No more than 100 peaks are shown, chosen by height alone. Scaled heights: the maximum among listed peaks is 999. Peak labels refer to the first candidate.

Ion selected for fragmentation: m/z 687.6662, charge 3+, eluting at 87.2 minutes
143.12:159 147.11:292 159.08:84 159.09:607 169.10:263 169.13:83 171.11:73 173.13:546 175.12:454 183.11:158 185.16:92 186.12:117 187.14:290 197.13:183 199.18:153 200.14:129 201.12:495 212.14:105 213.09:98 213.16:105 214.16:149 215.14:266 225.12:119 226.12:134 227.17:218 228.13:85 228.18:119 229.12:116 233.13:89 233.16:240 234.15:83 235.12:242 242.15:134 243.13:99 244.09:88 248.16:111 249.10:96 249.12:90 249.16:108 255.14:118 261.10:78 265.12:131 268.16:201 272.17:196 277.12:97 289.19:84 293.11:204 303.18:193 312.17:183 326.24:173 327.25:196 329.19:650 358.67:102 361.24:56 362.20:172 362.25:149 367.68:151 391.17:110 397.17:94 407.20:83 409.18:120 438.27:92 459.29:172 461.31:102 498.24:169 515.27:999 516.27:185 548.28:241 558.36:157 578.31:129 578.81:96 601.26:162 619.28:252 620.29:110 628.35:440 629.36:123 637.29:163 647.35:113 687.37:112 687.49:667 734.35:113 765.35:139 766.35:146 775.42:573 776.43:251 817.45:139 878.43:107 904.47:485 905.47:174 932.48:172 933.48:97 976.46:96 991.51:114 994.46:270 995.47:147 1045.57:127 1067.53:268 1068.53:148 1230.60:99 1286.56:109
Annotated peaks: 175.12 is y1; 272.17 is y2; 329.19 is y3; 515.27 is y4; 628.35 is y5; 775.42 is y6; 904.47 is y7; 1067.53 is y8; 1230.60 is y9; 229.12 is b2; 637.29 is b6; 734.35 is b7; 367.68 is b7^2+; 994.46 is b9; 1286.56 is b11; 255.14 is y2-NH3; 312.17 is y3-NH3; 498.24 is y4-NH3; 619.28 is b6-H2O; 358.67 is b7-H2O^2+; 407.20 is b8-H2O^2+; 976.46 is b9-H2O; 201.12 is a2; 169.13 is internal-VP-CO; 197.13 is internal-VP; 235.12 is internal-PH; 249.12 is internal-EF-CO; 265.12 is internal-YE-CO; 277.12 is internal-EF; 293.11 is internal-YE; 409.18 is internal-PHSS; 159.09 is immonium W; 516.27 is y4 isotope; 620.29 is b6-H2O isotope; 629.36 is y5 isotope; 776.43 is y6 isotope; 905.47 is y7 isotope; 995.47 is b9 isotope; 1068.53 is y8 isotope
Top candidate: EVPHSSPPYYEFLWGPR (prob. 0.99)
Calculated monoisotopic mass: 2059.9792 Da; Mass error: -1.2 ppm; Intensity explained: 50%; Cleavages seen: 12 of 16; Species: Homo sapiens

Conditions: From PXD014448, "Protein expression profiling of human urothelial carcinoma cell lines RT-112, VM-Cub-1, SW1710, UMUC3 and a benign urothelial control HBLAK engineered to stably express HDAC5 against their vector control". The sample was sourced from Homo sapiens. Sample details: strain: UM-UC-3; material: cultured cells; genotype: empty vector control; health: urothelial carcinoma; medium: DMEM GlutaMAX with 10% fetal calf serum. The sample was digested using trypsin. Fragmentation was carried out by HCD, with Q Exactive as the instrument.